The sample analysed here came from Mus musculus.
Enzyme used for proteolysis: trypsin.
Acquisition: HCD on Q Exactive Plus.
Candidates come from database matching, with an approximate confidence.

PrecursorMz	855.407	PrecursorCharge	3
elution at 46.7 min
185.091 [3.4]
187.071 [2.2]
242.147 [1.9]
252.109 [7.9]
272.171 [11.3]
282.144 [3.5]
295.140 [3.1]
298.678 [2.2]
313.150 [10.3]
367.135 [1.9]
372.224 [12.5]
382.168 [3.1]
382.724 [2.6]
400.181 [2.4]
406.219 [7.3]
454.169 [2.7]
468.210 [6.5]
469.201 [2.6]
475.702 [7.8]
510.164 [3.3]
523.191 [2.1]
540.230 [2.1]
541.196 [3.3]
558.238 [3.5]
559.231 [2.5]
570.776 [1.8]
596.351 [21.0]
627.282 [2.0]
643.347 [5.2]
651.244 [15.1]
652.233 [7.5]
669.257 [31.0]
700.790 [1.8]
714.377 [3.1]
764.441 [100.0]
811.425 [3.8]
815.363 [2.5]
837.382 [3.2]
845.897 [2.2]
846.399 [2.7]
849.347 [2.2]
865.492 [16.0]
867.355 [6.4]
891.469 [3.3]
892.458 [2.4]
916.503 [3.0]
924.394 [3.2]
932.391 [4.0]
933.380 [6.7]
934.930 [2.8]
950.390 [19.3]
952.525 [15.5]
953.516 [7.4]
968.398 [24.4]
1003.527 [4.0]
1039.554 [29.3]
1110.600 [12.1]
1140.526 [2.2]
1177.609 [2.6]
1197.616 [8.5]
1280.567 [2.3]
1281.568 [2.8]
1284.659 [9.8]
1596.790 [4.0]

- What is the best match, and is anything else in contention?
  NHDSSQPTTPSQSSASSTPAPNLPR
Assignment confidence: 0.99
Next best: nothing close

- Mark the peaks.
  internal PS 185.091, b2 252.109, y2 272.171, internal SQP-H2O 295.140, y5²⁺ 298.678, internal SQP 313.150, b3 367.135, y7²⁺ 382.724, internal SSQP 400.181, b4 454.169, b9-H2O²⁺ 475.702, b5-H2O 523.191, b5 541.196, y5 596.351, b6-H2O 651.244, b6-NH3 652.233, b6 669.257, y7 764.441, b8-H2O 849.347, y8 865.492, b8 867.355, b9-H2O 950.390, y9 952.525, b9 968.398, y10 1039.554, y11 1110.600, y12 1197.616, b12 1280.567, b12 iso1 1281.568, y13 1284.659, y16 1596.790

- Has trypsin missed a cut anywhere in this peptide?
  No.

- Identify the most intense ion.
  The identity of the m/z 764.441 peak is y7: the last 7 residues (PAPNLPR), charge 1+.

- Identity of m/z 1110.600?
  m/z 1110.600 is y11: the last 11 residues (ASSTPAPNLPR), charge 1+.